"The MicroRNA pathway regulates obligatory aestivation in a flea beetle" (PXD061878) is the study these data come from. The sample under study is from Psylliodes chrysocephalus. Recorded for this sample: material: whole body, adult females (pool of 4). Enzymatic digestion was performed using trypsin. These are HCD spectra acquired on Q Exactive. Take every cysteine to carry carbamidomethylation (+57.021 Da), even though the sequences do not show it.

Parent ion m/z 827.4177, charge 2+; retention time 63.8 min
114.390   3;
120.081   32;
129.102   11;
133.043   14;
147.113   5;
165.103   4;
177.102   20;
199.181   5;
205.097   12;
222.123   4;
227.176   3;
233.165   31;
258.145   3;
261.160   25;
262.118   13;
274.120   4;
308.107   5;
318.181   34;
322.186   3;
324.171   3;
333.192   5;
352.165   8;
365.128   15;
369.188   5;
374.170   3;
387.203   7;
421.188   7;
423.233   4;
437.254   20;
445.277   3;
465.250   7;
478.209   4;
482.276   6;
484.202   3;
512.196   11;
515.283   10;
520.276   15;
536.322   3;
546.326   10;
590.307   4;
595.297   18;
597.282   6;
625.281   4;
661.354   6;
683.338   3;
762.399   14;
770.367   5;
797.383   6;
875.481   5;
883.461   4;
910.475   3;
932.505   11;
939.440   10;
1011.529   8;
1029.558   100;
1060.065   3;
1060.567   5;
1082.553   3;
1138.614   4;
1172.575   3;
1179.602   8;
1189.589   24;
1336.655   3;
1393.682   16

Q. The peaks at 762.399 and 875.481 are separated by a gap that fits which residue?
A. Between the peaks lies a gap of 113.082, matching leucine or isoleucine (L/I), for which the residue mass is 113.084.

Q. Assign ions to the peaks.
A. y1 +K = 147.113 | y4 +NAL = 445.277 | y5 +T = 546.326 | y6 +D = 661.354 | y7 +T = 762.399 | y8 +L = 875.481 | y9 +G = 932.505 | y10 +P = 1029.558 | y10++ = 515.283 | y11 +C = 1189.589 | y11++ = 595.297 | y12 +F = 1336.655 | y13 +G = 1393.682 | b2 +IF = 261.160 | b3 +G = 318.181 | b4 +F = 465.250 | b5 +C = 625.281 | y1-H2O = 129.102 | a2 = 233.165 | a4 = 437.254 | a5 = 597.282 | internal FC = 308.107 | internal FGF = 352.165 | internal GFC = 365.128 | internal FGFC = 512.196 | Imm-F = 120.081 | Imm-C(cam) = 133.043

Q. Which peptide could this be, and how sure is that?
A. IFGFCPGLTDTNALK
Probability correct: 99%
Probably co-isolated: GFGVTLAHIFKEPATINYPFEK, 3+, precursor 827.11. Ions: b2 = 205.097 | b3 = 262.118 | y4 = 520.276 | y5 = 683.338 | y6 = 797.383 | y9 = 1082.553 | y10 = 1179.602